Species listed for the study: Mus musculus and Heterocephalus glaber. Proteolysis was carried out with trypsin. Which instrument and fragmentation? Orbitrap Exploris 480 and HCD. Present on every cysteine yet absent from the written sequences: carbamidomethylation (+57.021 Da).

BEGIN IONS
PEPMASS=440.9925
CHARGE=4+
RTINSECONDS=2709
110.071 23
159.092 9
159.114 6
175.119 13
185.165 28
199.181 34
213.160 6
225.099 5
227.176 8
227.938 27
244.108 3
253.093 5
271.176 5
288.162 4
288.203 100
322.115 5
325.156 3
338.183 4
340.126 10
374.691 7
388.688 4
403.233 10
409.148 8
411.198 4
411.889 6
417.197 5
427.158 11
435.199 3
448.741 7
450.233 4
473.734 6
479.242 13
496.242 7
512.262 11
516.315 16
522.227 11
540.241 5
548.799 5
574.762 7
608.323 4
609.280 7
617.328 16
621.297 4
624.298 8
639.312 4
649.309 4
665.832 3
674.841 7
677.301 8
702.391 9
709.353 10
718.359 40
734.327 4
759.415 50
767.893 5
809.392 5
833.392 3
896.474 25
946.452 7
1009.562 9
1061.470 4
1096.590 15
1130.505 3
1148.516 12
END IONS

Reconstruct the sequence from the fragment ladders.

For the precursor at m/z 440.9925 in charge state 4+, the neutral mass is 1759.941 Da.

The y series is read from the C-terminus and starts from water plus a proton (19.018):
y1 175.119: +156.101 = R
y2 288.203: +113.084 = L/I
y3 403.233: +115.030 = D
y4 516.315: +113.082 = L/I
y5 702.391: +186.076 = W
y6 759.415: +57.024 = G
y7 896.474: +137.059 = H
y8 1009.562: +113.088 = L/I
y9 1096.590: +87.028 = S
Step from the last y ion to MH+: 664.36 = an unresolved gap

These steps get as far as {664.36}SLHGWLDLR, leaving the gaps open. I and L are not distinguished.

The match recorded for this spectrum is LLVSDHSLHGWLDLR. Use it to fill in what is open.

The gap of 664.36 is LLVSDH, calculated 664.354.
Total: 1759.937 Da calculated, 1759.941 Da from the precursor.

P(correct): 99%
Marked peaks: 110.071 is immonium H | 159.092 is immonium W | 175.119 is y1 | 185.165 is internal-LV-CO | 199.181 is a2 | 213.160 is internal-LV | 225.099 is internal-HS | 227.176 is b2 | 244.108 is internal-GW | 253.093 is internal-DH | 271.176 is y2-NH3 | 288.203 is y2 | 322.115 is internal-SDH-H2O | 338.183 is internal-HSL | 340.126 is internal-SDH | 403.233 is y3 | 411.889 is y10+++ | 427.158 is internal-SDHS | 448.741 is y7++ | 450.233 is y11+++ | 479.242 is y12+++ | 512.262 is y13+++ | 516.315 is y4 | 548.799 is y9++ | 608.323 is y10-H2O++ | 617.328 is y10++ | 665.832 is y11-H2O++ | 674.841 is y11++ | 702.391 is y5 | 709.353 is y12-H2O++ | 718.359 is y12++ | 759.415 is y6 | 767.893 is y13++ | 896.474 is y7 | 1009.562 is y8 | 1096.590 is y9